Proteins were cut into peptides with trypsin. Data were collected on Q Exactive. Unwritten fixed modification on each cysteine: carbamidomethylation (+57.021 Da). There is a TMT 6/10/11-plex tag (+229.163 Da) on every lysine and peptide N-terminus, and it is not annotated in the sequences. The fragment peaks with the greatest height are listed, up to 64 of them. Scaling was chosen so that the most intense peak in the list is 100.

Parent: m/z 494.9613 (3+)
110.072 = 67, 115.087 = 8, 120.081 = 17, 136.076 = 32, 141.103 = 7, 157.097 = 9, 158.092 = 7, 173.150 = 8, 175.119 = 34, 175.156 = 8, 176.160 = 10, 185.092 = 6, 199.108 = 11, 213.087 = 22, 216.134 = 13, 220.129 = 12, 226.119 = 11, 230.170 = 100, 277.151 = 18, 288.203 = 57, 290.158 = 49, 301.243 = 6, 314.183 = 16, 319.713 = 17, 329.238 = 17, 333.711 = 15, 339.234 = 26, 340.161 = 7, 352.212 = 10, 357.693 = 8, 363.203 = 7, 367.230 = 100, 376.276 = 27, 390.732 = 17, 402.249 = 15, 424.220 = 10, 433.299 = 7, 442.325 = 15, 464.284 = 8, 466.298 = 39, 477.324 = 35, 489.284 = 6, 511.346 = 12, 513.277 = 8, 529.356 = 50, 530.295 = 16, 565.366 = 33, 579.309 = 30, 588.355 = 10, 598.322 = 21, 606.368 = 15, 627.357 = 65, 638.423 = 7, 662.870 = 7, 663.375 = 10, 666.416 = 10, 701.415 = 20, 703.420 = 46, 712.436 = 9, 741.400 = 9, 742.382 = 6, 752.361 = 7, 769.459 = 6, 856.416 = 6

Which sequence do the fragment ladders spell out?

The precursor ion at m/z 494.9613 carries charge 3+, so its neutral mass is 1481.862 Da.

y series from the C-terminal end, starting value H2O + H+ (19.018):
y1 376.276: +357.258 = K(+229.16)
y2 477.324: +101.048 = T
y3 606.368: +129.044 = E
y4 703.420: +97.052 = P
From the final y ion to the whole peptide (MH+): 779.45 = a gap, left open

Start at 1.007 (a proton) and follow the b series from the N-terminus:
b1 329.238: +328.231 = V with the terminal +229.16
b2 442.325: +113.087 = L/I
b3 529.356: +87.031 = S
b4 666.416: +137.060 = H

Given the precursor mass, the b ion at 666.416 and the y ion at 703.420 break bonds that are 114.04 apart: N

The spectrum matches VISHNPETK, whose calculated mass is 1481.861 Da. The steps do not tell L from I, so the letters chosen there are not shown by the ladders.

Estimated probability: 0.99
Labelled peaks:
110.07 → imm H
230.17 → cleaved tag
301.24 → a1
329.24 → b1
333.71 → b4^2
352.21 → y4^2
376.28 → y1
390.73 → b5^2
442.33 → b2
477.32 → y2
489.28 → p-NH3^3
511.35 → b3-H2O
529.36 → b3
588.36 → y3-H2O
606.37 → y3
638.42 → a4
666.42 → b4
703.42 → y4